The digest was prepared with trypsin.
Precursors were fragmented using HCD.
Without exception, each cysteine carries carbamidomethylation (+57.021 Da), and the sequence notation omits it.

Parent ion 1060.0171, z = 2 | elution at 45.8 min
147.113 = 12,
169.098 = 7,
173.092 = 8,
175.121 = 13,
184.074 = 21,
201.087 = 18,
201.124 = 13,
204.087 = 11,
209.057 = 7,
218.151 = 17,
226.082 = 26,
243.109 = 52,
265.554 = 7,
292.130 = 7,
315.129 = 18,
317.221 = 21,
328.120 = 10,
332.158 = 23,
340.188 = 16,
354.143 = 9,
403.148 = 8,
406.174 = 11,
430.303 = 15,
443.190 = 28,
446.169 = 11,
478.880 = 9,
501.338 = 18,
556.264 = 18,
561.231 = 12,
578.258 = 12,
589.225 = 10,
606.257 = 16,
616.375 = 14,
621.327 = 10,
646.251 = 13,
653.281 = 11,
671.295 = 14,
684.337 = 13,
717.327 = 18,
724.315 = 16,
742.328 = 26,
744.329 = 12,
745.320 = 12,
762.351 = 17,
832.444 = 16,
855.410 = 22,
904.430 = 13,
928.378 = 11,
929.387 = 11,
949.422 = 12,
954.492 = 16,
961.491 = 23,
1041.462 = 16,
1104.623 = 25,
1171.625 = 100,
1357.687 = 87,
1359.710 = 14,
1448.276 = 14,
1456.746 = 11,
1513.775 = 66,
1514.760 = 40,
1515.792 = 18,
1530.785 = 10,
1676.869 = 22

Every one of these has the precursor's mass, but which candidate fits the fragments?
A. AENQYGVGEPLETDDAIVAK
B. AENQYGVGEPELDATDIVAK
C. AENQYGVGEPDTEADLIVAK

AENQYGVGEPLETDDAIVAK, candidate A. Matched ions (b and y): 18 for A, 15 for B and 14 for C.

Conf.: 99%
Annotated peaks:
* 147.113 = y1
* 218.151 = y2
* 317.221 = y3
* 430.303 = y4
* 501.338 = y5
* 616.375 = y6
* 832.444 = y8
* 961.491 = y9
* 1171.625 = y11
* 1357.687 = y13
* 1456.746 = y14
* 1513.775 = y15
* 1676.869 = y16
* 201.087 = b2
* 315.129 = b3
* 443.190 = b4
* 606.257 = b5
* 762.351 = b7
* 201.124 = y2-NH3
* 589.225 = b5-NH3
* 646.251 = b6-NH3
* 744.329 = b7-H2O
* 745.320 = b7-NH3
* 173.092 = a2
* 578.258 = a5
* 243.109 = internal-NQ
* 292.130 = internal-QY
* 340.188 = internal-EPL
* 403.148 = internal-TDDA
* 406.174 = internal-NQY
* 556.264 = internal-PLETD
* 671.295 = internal-PLETDD